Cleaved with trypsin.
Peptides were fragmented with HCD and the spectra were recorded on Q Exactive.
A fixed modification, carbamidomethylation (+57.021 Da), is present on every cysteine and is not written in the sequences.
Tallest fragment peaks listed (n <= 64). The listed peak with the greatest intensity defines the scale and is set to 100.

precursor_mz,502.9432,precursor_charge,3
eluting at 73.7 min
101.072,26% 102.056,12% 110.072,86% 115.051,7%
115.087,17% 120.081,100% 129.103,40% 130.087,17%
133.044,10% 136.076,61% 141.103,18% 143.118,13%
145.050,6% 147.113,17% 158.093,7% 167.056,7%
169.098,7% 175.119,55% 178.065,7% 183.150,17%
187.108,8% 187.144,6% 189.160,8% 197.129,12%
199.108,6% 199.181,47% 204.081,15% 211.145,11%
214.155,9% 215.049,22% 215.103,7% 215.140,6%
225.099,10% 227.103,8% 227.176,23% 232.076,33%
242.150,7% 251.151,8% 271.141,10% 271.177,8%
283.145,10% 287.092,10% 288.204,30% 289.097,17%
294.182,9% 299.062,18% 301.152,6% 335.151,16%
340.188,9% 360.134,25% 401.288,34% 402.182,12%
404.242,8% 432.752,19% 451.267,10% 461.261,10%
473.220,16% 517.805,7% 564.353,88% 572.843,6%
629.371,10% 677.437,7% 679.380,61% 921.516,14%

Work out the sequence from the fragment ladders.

Neutral mass 1505.808 Da (precursor m/z 502.9432, 3+).

y series read C-terminus first; origin at water plus a proton (19.018):
y1 175.119: +156.101 = R
y2 288.204: +113.085 = L/I
y3 401.288: +113.084 = L/I
y4 564.353: +163.065 = Y
y5 679.380: +115.027 = D
y? 921.516: +242.136 = possibly E + L/I, or K + N
Beyond the last y ion, up to the whole peptide (MH+): 585.30 = an unresolved gap

Here is the b series, read from the N-terminus and starting from a proton (1.007):
b2 232.076: +231.069 = possibly A + C(+57.02)
b3 360.134: +128.058 = Q
b4 473.220: +113.086 = L/I

From b 473.220, y 921.516 and the neutral mass: 113.09 = L/I

Combined: [231.069]QLL[242.136]DYLLR. These steps give only the mass of each gap. Read L as L or I.

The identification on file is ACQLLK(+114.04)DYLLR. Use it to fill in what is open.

The gap of 231.069 is AC(+57.02), calculated 231.068.
The gap of 242.136 is K(+114.04), calculated 242.138.
Total: 1505.802 Da calculated, 1505.808 Da from the precursor.

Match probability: 99%
Peak identities: 101.072 imm. Q; 133.044 imm. C(cam); 136.076 imm. Y; 158.093 y_1-17; 175.119 y_1; 204.081 a_2; 232.076 b_2; 271.177 y_2-17; 288.204 y_2; 360.134 b_3; 401.288 y_3; 402.182 CQL internal; 461.261 y_6^2; 473.220 b_4; 517.805 y_7^2; 564.353 y_4; 629.371 y_9-18^2; 679.380 y_5; 921.516 y_6